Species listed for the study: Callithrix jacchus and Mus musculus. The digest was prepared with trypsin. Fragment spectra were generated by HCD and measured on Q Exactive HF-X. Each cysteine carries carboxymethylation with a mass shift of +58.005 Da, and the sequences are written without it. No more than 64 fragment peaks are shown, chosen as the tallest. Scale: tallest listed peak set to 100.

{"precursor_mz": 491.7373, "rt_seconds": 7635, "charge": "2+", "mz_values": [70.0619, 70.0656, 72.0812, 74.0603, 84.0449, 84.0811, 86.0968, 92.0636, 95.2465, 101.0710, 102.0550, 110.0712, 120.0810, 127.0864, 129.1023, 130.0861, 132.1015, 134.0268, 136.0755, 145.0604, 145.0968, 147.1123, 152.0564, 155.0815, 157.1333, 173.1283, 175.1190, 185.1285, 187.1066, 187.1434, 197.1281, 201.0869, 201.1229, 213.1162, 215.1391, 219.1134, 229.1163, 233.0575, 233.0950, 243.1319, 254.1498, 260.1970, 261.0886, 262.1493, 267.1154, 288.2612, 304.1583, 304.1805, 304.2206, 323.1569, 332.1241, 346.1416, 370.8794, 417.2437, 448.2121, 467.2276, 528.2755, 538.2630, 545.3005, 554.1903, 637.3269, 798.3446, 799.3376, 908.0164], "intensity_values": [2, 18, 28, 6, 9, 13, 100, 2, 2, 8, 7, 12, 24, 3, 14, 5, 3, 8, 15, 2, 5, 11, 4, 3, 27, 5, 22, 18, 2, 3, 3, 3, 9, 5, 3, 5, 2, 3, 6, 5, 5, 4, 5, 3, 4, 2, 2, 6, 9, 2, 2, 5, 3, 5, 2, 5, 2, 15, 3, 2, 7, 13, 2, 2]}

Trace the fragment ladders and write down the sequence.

The uncharged mass of the precursor at m/z 491.7373 (2+) is 981.460 Da.

y fragments, read from the C-terminus, starting with one water and one proton (19.018):
y1 175.1190: +156.1012 = R
y2 304.1583: +129.0393 = E
y3 467.2276: +163.0693 = Y
y4 538.2630: +71.0354 = A
y5 637.3269: +99.0639 = V
y6 798.3446: +161.0177 = C(+58.01)
Gap from the last y ion to MH+: 184.12 = possibly A + L/I (order not shown)

b ions read from the N-terminal end; the starting point is a proton (1.007):
b2 185.1285: +184.1212 = possibly A + L/I (order not shown)
b3 346.1416: +161.0131 = C(+58.01)

Putting the steps together: (184.1212 Da)CVAYER. This is not a full sequence.

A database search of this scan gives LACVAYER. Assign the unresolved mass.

184.1212 Da is LA, whose residues add up to 184.121.
Total: 981.459 Da calculated, 981.460 Da from the precursor.

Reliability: 99%
Annotation:
y(1)	175.1190
y(2)	304.1583
y(3)	467.2276
y(4)	538.2630
y(5)	637.3269
y(6)	798.3446
b(2)	185.1285
b(3)	346.1416
a(2)	157.1333
internal-AC	233.0575
internal-CV-CO	233.0950
internal-CV	261.0886
immonium V	72.0812
immonium E-H2O	84.0449
immonium L/I	86.0968
immonium E	102.0550
immonium Y	136.0755